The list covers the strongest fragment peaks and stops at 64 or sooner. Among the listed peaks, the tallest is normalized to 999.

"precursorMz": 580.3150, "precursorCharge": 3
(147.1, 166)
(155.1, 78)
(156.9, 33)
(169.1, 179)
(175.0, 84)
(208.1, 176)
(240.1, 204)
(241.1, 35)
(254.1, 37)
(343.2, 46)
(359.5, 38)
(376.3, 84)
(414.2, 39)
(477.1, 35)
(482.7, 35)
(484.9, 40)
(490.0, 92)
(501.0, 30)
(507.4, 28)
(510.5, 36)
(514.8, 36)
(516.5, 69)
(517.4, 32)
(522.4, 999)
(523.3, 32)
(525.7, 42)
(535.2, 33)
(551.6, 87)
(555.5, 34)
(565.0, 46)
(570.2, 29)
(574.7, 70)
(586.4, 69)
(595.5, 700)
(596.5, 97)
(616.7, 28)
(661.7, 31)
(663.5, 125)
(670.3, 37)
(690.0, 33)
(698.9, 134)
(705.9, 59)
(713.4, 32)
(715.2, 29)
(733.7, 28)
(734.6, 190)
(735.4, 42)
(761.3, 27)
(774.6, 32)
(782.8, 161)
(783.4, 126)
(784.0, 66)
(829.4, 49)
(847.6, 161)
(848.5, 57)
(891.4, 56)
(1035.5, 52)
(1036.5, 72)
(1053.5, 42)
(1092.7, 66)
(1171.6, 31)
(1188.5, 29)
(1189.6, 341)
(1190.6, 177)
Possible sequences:
1. SSPAAK(+8.01)PGSTPSR(+10.01)PSSAK(+8.01)	99%
Calculated monoisotopic mass: 1737.9220 Da
Precursor mass error: +0.7 ppm
Intensity explained: 66%
Bond coverage: 11 of 17
Protein: Microtubule-associated protein RP/EB family member 2 (MAPRE2, Q15555)
Organism: Homo sapiens
Order not shown by the fragments: S9-T10, P11-P14, S15-A17
Labelled peaks:
y1 155.1
y8 847.6
y10 1035.5
y11 1092.7
y12 1189.6
y12^2 595.5
y14^2 698.9
y15^2 734.6
y15^3 490.0
y16^2 782.8
y16^3 522.4
y17^3 551.6
b2 175.0
b4 343.2
b5 414.2
b14^2 670.3
y2-18 208.1
y8-18 829.4
b3-18 254.1
a2 147.1
y6 or y13^2 663.5
y8 M+1 848.5
y12 M+1 1190.6

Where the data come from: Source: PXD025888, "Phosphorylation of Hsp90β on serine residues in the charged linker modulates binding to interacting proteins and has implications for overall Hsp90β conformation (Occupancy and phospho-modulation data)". Species: Homo sapiens. Acquisition instrument: Orbitrap Fusion. Fragment tolerance: 0.5 m/z.